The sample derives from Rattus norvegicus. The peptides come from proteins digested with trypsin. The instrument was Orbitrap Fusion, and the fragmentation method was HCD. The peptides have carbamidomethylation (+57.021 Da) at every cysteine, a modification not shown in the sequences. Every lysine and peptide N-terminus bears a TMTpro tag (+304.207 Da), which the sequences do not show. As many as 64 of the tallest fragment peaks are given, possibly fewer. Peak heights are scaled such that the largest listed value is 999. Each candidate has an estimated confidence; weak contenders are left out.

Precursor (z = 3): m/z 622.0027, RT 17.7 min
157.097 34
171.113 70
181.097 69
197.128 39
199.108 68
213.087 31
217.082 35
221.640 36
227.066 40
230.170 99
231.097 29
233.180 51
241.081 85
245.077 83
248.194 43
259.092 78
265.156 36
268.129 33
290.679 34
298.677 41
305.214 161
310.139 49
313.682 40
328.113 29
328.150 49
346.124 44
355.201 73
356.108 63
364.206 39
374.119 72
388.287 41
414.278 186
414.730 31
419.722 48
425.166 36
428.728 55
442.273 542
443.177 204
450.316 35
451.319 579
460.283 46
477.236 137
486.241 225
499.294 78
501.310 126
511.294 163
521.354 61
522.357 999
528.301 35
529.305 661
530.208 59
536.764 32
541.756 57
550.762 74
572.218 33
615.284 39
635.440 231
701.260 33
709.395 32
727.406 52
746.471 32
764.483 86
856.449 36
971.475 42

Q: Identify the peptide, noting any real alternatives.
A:
  HSPTEDEEIAK	0.99

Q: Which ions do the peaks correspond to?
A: 171.113 internal PT-CO | 181.097 internal PT-H2O | 199.108 internal PT | 213.087 internal TE-H2O | 217.082 internal ED-CO | 221.640 b1++ | 227.066 internal ED-H2O | 231.097 internal TE | 241.081 internal EE-H2O | 245.077 internal ED | 259.092 internal EE | 265.156 b2++ | 305.214 tag ion | 310.139 internal PTE-H2O | 313.682 b3++ | 328.113 internal TED-H2O | 328.150 internal PTE | 346.124 internal TED | 355.201 b4-H2O++ | 356.108 internal EDE-H2O | 364.206 b4++ | 374.119 internal EDE | 414.278 a1+ | 419.722 b5-H2O++ | 428.728 b5++ | 442.273 b1+ | 443.177 internal PTED | 451.319 y1+ | 477.236 b6-H2O++ | 486.241 b6++ | 501.310 a2+ | 511.294 b2-H2O+ | 522.357 y2+ | 529.305 b2+ | 541.756 b7-H2O++ | 550.762 b7++ | 572.218 internal PTEDE | 615.284 b8++ | 635.440 y3+ | 701.260 internal PTEDEE | 709.395 b4-H2O+ | 727.406 b4+ | 746.471 y4-H2O+ | 764.483 y4+ | 856.449 b5+ | 971.475 b6+

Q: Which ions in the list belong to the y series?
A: y1, y2, y3 and y4.

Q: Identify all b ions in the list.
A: b1, b2, b3, b4, b5, b6, b7 and b8.

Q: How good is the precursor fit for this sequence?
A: -0.4 ppm, based on a calculated m/z of 622.0030.

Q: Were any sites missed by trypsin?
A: None.